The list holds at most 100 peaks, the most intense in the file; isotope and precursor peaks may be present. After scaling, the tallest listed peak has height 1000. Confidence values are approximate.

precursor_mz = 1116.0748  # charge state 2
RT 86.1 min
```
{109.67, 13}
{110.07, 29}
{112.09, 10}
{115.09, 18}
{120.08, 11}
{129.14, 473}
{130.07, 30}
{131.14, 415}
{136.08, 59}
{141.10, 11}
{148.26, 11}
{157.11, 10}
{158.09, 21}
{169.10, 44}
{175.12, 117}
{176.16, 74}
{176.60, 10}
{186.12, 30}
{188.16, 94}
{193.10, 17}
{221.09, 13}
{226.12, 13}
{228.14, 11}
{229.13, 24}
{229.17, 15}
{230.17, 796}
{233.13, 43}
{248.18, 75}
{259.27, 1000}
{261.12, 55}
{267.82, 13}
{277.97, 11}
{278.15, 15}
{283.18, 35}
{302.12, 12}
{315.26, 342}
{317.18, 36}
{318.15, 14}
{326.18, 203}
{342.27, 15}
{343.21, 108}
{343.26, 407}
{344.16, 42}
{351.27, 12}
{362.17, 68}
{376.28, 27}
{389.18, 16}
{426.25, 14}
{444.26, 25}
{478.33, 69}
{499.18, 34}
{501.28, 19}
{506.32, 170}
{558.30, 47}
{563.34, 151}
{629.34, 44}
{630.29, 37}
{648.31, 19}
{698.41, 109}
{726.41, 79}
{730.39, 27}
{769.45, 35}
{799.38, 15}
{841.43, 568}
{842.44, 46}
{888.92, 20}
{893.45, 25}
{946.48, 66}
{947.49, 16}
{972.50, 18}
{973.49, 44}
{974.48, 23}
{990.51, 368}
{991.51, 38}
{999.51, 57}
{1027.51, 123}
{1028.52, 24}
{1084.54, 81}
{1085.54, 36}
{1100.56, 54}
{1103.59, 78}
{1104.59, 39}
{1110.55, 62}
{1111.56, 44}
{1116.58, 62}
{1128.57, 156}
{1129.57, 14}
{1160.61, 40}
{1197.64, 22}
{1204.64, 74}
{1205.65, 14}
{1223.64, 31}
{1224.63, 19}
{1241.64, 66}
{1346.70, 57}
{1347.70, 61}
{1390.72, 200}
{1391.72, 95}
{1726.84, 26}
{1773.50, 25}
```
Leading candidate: [TMT6plex]-LYGYDWTLPYTAGGTPAR (99%)
Modifications: a TMT 6/10/11-plex tag on the N-terminus; Chemical formula: C102[13C]4H152N23[15N]O29; Calculated mass: 2230.1262 Da; Precursor mass error: +4.0 ppm; Intensity explained: 74%; Bond coverage: 16 of 17
Fragment annotation: 175.12 y1, 343.21 y3, 444.26 y4, 501.28 y5, 558.30 y6, 629.34 y7, 730.39 y8, 893.45 y9, 990.51 y10, 1103.59 y11, 1204.64 y12, 1390.72 y13, 343.26 b1, 506.32 b2, 563.34 b3, 726.41 b4, 841.43 b5, 1027.51 b6, 1128.57 b7, 1241.64 b8, 157.11 y1-H2O, 158.09 y1-NH3, 229.13 y2-NH3, 326.18 y3-NH3, 426.25 y4-H2O, 972.50 y10-H2O, 973.49 y10-NH3, 1110.55 b7-H2O, 1223.64 b8-H2O, 315.26 a1, 478.33 a2, 698.41 a4, 999.51 a6, 1100.56 a7, 141.10 int(PA-CO), 169.10 int(PA), 193.10 int(YG-CO), 221.09 int(YG), 233.13 int(PY-CO), 261.12 int(PY), 302.12 int(DW), 344.16 int(PYT-H2O), 362.17 int(PYT), 499.18 int(YGYD), 112.09 immonium R-NH3, 136.08 immonium Y, 230.17 whole tag, 129.14 tag reporter, 131.14 tag reporter, 842.44 b5 isotope, 991.51 y10 isotope, 1028.52 b6 isotope, 1104.59 y11 isotope, 1111.56 b7-H2O isotope, 1129.57 b7 isotope, 1205.65 y12 isotope, 1224.63 b8-H2O isotope, 1391.72 y13 isotope

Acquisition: The sample was sourced from Bacillus subtilis PY79. Conditions of this sample: strain: PY79; material: mature spores; extract: high pH reversed-phase peptide fraction; fraction: 6. Enzyme used for proteolysis: trypsin. The instrument was Orbitrap Fusion.